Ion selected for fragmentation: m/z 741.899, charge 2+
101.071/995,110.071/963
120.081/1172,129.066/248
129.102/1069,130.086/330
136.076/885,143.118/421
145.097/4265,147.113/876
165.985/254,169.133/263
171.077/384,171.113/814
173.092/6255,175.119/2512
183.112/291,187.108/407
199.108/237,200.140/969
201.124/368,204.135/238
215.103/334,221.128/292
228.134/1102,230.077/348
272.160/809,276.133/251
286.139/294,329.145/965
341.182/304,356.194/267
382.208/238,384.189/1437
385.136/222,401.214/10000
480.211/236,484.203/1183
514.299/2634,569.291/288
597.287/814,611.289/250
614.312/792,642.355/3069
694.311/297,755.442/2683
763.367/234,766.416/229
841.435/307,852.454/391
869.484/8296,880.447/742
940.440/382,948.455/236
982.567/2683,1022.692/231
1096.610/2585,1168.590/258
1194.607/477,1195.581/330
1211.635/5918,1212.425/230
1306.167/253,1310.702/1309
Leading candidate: TAVDNLNLQIPER, 0.99
Formula: C63H107N19O22; Monoisotopic mass: 1481.7838 Da; Cleavages seen: 10 of 12; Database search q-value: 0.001; Measured neutral mass: 1481.783 Da
Ions assigned: 101.071 -> immonium Q, 143.118 -> int(AV-CO), 145.097 -> a2, 171.113 -> int(AV), 173.092 -> b2, 175.119 -> y1, 187.108 -> int(VD-CO), 200.140 -> int(NL-CO), 215.103 -> int(VD), 228.134 -> int(NL), 230.077 -> int(DN), 272.160 -> b3, 286.139 -> int(AVD), 329.145 -> int(VDN), 356.194 -> int(NLQ), 384.189 -> y3-NH3, 401.214 -> y3, 484.203 -> b5-NH3, 514.299 -> y4, 597.287 -> b6-NH3, 614.312 -> b6, 642.355 -> y5, 755.442 -> y6, 841.435 -> b8, 852.454 -> y7-NH3, 869.484 -> y7, 982.567 -> y8, 1096.610 -> y9, 1194.607 -> y10-NH3, 1211.635 -> y10, 1310.702 -> y11

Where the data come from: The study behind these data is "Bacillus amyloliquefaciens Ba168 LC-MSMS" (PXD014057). In terms of species, the sample is from Bacillus amyloliquefaciens. Sample conditions: strain: Ba168 (CGMCC 6462); material: culture supernatant proteins; medium: inorganic nitrogen medium (glucose, ammonium sulfate); time: 72 h; extract: ammonium sulfate precipitate, tryptic digest. Protease: trypsin. Run on Q Exactive.